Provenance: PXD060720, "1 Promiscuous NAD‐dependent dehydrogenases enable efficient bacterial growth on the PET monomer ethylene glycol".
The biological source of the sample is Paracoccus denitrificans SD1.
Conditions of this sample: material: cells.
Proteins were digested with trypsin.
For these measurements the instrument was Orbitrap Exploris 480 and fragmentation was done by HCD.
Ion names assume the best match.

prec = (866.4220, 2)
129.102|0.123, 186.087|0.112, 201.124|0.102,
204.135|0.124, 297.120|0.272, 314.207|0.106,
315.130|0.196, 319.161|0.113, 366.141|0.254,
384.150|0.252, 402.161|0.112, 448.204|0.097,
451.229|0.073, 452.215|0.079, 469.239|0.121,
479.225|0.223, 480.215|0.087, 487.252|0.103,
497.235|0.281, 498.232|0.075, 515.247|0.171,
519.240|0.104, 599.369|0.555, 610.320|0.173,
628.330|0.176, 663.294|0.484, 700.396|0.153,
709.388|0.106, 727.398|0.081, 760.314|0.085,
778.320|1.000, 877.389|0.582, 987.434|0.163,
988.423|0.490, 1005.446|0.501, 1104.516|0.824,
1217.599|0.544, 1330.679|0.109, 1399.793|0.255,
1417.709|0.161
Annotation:
ion	m/z
y2 +GK	204.135
y3 +D	319.161
y4 +E	448.204
y5 +A	519.240
y7 +GS	663.294
y8 +N(deam)	778.320
y9 +V	877.389
y10 +Q	1005.446
y11 +V	1104.516
y12 +L	1217.599
y13 +L	1330.679
y14 +S	1417.709
b3 +EGQ	315.130
b4 +S	402.161
b5 +L	515.247
b6 +L	628.330
b7 +V	727.398
y1-H2O	129.102
y8-H2O	760.314
y10-H2O	987.434
y10-NH3	988.423
b3-H2O	297.120
b4-H2O	384.150
b5-H2O	497.235
b6-H2O	610.320
b7-H2O	709.388
a5	487.252
int. GQ	186.087
int. SL	201.124
int. SLL	314.207
Possible peptides:
- EGQSLLVQVN(deam)GSAEDGK (0.99)
Calculated monoisotopic mass: 1730.8323 Da | Error: -1.6 ppm | Share of listed intensity explained: 81% | Protein match: Ribonuclease (Pden_1792, A1B2Z5) | Residues: 78-94 | Organism: Paracoccus denitrificans | Stretches of unproven order: E1-Q3, G11-S12, G16-K17